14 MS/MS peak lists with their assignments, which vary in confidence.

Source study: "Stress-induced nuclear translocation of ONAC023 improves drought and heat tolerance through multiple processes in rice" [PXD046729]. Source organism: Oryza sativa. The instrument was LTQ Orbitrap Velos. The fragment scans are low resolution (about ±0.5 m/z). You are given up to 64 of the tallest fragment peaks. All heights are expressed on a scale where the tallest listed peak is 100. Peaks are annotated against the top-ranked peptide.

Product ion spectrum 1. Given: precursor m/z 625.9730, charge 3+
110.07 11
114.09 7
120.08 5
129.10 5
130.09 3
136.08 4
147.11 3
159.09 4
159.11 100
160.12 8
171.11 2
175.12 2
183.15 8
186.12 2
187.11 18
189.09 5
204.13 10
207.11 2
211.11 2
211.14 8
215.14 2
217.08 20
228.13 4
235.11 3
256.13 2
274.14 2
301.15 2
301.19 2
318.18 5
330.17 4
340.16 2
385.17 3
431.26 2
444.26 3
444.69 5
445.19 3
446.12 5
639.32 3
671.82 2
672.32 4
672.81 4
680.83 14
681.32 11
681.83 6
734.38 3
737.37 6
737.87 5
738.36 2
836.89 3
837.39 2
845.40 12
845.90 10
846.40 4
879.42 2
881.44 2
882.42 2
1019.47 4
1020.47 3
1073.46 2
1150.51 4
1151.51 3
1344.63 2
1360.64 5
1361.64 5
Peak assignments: nothing assigned
Top candidate: not identified

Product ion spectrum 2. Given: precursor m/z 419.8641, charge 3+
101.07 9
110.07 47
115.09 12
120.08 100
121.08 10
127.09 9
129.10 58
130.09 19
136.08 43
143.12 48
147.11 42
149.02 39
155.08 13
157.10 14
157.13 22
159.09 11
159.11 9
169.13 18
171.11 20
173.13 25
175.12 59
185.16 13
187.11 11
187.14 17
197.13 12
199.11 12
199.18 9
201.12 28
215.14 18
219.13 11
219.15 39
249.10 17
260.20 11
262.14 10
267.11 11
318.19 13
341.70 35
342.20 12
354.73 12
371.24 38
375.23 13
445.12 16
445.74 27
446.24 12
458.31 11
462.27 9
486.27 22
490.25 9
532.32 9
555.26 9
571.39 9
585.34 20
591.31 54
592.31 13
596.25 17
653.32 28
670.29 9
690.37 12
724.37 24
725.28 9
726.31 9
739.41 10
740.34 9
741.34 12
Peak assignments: 120.08 = Imm-F | 129.10 = y_1-H2O | 147.11 = y_1 | 371.24 = y_5(2+) | 741.34 = y_5 | 260.20 = y_2 | 670.29 = y_4
Top candidate: (ac)-FVVKAY(ph)S(ph)LK as its M+1 isotope [95%]
Modifications: acetylation on the N-terminus, phosphorylation on Y6 and phosphorylation on S7
Formula: C54H87N11O19P2

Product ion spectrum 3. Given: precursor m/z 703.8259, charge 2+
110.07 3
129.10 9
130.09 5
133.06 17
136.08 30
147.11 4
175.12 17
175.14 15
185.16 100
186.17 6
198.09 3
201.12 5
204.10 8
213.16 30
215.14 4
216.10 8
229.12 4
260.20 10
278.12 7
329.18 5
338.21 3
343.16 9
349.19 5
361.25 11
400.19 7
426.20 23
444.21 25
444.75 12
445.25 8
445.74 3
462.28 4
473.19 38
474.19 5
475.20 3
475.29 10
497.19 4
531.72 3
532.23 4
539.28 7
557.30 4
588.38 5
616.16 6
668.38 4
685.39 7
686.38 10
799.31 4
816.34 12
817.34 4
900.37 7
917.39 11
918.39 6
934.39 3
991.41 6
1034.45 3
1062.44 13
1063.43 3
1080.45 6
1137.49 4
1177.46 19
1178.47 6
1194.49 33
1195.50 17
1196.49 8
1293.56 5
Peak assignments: nothing assigned
Top candidate: none found

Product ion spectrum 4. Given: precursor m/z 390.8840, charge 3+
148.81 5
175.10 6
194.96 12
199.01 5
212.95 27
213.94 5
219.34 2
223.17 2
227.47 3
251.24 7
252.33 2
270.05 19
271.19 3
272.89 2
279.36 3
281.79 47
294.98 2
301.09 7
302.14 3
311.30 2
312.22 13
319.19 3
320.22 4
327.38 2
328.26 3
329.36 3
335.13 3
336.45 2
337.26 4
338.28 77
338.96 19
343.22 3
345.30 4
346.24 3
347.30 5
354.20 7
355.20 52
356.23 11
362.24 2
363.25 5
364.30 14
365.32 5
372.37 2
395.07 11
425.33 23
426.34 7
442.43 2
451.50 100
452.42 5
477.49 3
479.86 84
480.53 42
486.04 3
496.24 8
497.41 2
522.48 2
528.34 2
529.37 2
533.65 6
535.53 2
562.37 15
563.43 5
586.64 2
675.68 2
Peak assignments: 479.86 = y_8(2+) | 281.79 = b_5(2+) | 480.53 = y_9-H3PO4(2+) | 425.33 = b_4 | 562.37 = b_5 | 312.22 = b_3 | 426.34 = b_4 M+1 | 175.10 = y_1 | 563.43 = b_5 M+1 | 345.30 = y_3 | 529.37 = y_9(2+)
Top candidate: LVVLHPS(ph)GLR [99%]
Modifications: phosphorylation on S7
Formula: C50H88N15O15P
Error: -1.7 ppm

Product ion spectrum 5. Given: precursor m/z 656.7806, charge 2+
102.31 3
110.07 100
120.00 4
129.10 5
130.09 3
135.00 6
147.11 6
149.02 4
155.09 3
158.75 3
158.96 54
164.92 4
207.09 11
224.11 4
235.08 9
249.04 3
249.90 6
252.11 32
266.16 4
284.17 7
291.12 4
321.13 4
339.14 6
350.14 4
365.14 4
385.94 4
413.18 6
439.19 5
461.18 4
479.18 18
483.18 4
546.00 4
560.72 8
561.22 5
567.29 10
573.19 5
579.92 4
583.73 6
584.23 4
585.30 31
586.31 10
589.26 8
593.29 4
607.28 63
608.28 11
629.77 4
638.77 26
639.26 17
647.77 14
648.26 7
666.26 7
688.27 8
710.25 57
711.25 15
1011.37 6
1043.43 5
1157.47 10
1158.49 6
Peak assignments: nothing assigned
Top candidate: not identified

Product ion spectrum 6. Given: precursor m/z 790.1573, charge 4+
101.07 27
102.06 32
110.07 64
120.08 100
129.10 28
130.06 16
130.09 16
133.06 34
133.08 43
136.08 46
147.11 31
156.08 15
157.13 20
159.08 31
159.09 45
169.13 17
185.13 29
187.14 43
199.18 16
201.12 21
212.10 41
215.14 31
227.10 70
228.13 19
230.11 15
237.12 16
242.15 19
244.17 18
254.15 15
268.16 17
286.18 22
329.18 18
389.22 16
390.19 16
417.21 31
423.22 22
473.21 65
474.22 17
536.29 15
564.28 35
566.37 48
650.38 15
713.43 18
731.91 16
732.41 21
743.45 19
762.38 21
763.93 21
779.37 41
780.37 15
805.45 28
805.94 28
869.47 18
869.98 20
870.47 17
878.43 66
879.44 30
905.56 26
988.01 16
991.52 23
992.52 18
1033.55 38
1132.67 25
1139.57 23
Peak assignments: nothing assigned
Top candidate: not identified

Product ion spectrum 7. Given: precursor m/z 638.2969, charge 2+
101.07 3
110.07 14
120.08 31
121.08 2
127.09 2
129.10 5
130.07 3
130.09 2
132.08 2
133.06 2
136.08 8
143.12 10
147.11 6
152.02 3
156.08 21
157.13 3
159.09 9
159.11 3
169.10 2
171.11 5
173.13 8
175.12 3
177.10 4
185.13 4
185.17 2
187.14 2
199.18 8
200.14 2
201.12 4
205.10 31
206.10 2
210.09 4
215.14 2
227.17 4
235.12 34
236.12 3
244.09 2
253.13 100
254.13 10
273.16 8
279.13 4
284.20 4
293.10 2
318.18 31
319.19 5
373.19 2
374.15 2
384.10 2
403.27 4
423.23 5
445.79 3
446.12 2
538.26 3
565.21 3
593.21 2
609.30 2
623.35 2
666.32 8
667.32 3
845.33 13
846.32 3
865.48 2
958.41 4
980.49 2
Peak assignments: nothing assigned
Top candidate: unassigned

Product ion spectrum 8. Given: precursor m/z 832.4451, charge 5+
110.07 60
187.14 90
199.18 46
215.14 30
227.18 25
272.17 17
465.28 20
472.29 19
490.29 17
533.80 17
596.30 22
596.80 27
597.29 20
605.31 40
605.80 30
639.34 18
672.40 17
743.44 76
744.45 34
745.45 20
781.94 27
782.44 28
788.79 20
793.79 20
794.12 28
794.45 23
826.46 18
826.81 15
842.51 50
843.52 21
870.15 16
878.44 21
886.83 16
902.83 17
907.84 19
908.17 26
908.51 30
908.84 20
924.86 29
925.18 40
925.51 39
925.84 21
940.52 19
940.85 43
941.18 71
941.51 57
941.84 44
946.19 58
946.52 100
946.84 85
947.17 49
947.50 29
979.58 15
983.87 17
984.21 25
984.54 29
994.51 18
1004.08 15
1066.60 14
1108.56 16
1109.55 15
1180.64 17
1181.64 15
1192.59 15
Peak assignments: nothing assigned
Top candidate: unknown

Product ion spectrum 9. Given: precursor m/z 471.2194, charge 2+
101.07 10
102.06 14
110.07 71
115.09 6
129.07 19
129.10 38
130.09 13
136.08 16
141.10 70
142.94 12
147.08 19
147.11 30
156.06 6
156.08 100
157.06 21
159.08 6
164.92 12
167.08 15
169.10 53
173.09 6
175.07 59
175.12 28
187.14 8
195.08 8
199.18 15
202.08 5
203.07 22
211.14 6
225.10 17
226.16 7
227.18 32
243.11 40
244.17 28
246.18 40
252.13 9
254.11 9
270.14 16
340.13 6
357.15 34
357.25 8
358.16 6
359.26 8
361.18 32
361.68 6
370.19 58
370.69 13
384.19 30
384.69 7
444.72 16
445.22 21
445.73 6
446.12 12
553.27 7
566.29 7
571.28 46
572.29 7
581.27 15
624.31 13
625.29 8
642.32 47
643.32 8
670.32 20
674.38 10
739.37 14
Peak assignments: nothing assigned
Top candidate: no confident match

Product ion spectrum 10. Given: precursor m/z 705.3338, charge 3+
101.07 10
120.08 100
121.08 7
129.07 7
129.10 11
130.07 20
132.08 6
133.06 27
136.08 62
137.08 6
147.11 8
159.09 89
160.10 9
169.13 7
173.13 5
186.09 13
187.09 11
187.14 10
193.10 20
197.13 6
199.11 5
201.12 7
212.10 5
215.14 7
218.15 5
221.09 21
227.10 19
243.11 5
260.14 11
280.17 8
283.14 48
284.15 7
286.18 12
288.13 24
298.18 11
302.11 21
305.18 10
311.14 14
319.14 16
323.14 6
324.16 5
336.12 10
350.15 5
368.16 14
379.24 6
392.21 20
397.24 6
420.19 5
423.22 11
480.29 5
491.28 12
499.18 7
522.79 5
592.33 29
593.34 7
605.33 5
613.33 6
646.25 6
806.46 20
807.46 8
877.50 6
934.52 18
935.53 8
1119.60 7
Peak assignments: nothing assigned
Top candidate: unknown

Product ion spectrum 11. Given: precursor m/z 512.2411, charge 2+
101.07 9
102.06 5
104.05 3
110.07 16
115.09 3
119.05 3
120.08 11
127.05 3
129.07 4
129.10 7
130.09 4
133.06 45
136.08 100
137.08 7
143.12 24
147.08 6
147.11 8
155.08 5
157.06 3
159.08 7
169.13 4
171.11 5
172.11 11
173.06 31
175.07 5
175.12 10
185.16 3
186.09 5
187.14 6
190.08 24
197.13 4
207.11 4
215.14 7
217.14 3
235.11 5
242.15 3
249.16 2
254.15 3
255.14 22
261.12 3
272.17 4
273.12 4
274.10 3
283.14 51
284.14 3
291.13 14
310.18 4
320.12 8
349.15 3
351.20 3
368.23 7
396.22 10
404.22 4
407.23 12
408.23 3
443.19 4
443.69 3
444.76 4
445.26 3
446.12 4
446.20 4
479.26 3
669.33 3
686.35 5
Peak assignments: nothing assigned
Top candidate: none found

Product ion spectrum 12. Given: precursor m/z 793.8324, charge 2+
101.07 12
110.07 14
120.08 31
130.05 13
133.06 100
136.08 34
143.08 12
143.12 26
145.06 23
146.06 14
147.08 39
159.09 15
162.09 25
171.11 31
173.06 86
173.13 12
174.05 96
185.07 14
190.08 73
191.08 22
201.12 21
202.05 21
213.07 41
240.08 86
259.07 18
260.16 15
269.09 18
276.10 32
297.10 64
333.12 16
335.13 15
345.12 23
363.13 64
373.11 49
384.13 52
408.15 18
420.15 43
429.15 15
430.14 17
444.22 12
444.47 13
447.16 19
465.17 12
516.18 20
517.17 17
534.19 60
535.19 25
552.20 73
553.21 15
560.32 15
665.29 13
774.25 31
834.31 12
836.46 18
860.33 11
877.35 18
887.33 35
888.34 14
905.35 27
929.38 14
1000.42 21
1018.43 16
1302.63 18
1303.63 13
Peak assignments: nothing assigned
Top candidate: no reliable match

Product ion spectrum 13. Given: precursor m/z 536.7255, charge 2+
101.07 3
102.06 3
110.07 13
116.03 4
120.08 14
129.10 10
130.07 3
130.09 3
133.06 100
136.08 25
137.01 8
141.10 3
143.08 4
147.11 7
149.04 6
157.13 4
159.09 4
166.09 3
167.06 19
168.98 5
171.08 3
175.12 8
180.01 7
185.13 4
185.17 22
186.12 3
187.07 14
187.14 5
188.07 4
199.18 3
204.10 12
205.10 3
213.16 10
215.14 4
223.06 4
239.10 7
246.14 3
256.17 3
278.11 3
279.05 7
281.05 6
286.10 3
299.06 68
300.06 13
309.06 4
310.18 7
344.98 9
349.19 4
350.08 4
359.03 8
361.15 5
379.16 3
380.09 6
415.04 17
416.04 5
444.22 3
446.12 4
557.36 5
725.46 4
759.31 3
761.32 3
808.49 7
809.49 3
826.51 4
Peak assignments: nothing assigned
Top candidate: unknown

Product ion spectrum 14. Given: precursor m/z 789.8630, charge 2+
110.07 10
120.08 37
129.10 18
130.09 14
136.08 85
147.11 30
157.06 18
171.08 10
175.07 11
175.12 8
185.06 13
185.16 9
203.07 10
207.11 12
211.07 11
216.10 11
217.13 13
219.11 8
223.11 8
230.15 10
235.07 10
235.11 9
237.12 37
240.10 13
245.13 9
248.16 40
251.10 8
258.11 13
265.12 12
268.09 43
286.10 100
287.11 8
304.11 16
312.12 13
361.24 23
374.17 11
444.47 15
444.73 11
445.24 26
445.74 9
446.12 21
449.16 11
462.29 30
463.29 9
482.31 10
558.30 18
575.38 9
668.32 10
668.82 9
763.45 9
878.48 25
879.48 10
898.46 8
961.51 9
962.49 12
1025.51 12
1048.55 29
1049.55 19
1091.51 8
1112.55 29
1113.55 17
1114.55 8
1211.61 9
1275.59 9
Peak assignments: nothing assigned
Top candidate: unassigned